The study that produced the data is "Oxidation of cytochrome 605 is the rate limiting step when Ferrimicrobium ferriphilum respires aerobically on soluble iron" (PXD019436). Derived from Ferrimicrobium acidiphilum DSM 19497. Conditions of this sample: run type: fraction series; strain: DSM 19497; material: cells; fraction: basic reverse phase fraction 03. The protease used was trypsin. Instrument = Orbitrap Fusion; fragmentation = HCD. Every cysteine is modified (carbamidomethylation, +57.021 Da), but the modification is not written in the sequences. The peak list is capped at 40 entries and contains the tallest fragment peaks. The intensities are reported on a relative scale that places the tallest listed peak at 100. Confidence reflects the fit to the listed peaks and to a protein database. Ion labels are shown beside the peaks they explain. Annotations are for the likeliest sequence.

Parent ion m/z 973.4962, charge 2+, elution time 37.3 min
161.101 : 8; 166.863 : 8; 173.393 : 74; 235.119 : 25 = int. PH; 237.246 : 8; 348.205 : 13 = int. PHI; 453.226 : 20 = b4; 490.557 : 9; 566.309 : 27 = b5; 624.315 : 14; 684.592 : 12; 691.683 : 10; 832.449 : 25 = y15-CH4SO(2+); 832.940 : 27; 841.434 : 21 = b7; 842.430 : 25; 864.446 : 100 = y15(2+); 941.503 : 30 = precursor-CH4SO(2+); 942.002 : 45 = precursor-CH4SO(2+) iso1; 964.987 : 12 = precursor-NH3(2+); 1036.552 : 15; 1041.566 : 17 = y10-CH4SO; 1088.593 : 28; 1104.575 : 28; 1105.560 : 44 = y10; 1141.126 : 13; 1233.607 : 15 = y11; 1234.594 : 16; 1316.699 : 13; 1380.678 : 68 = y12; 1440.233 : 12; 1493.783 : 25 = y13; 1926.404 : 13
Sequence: AFPHIFQPLSAM(ox)NSQ(deam)IK
Match probability: 0.40
Other contenders: AFPHIFQPLSAM(ox)N(deam)SQIK [0.30]; AFPHIFQ(deam)PLSAM(ox)NSQIK [0.10]
Neutral mass: 1944.978 Da